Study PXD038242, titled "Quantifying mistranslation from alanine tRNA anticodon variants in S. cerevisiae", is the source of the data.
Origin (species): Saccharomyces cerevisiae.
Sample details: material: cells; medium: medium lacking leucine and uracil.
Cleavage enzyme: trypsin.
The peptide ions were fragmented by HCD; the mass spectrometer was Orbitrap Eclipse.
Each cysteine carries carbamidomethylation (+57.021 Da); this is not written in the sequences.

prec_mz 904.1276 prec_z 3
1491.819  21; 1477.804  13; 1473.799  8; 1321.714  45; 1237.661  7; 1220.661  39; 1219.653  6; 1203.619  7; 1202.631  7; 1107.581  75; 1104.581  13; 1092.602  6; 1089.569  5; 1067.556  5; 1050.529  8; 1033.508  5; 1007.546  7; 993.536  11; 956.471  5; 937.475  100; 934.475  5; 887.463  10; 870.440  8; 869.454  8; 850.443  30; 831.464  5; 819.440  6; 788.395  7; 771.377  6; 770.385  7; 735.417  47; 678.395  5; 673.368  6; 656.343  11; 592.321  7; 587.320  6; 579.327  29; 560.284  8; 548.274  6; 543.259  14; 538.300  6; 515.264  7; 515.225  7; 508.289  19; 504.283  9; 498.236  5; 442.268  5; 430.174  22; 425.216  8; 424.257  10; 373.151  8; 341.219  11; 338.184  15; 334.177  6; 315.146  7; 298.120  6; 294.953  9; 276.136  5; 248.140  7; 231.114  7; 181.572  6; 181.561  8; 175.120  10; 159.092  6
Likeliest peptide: K[Acetyl]DTEGK[Acetyl]NVFEGGFLGLDNIGVFNR (prob. 0.40); else another sequence or form (prob. 0.60)
Neutral mass: 2709.361 Da
Annotated peaks: {"y1": 175.12, "y5": 592.32, "y8": 934.48, "y10": 1104.58, "b8": 956.47}